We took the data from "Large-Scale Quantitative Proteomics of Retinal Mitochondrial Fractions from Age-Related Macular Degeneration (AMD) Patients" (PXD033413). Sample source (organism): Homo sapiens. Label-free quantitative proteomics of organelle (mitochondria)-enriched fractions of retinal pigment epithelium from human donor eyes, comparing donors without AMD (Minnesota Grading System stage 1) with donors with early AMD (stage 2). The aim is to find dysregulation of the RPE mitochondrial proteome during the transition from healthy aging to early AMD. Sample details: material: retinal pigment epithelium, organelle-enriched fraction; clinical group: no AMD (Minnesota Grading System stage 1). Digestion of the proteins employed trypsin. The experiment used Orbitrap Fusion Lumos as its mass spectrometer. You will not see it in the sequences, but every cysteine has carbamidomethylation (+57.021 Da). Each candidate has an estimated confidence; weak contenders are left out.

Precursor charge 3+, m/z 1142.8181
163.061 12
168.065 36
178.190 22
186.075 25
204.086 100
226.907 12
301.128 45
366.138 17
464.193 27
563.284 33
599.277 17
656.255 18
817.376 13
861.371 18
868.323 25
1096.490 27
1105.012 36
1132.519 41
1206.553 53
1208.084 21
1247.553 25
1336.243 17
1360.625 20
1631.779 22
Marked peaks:
  599.28 y5
  861.37 y7
  1132.52 y10
  1247.55 y11
  1360.63 y12
  1631.78 y15
  301.13 b2
  464.19 b3
  168.07 HexNAc-2H2O oxonium
  186.08 HexNAc-H2O oxonium
  204.09 HexNAc oxonium
  366.14 HexHexNAc oxonium
  1105.01 Y0++
  1206.55 Y1++
Best candidate: YHYN(+1216.42)GTLLDGTLFDSSYSR as its M+1 isotope
Posterior probability: 0.90
Formula: C145H217N27O68 | Calculated monoisotopic mass: 3424.4352 Da | Bonds covered: 8 of 18 | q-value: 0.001 | Taxon: Homo sapiens | Precursor neutral mass: 3425.432 Da (M+1 peak) | Order taken from the database: Y1-H2, G5-L7, G10-L12, F13-D14, S15-R19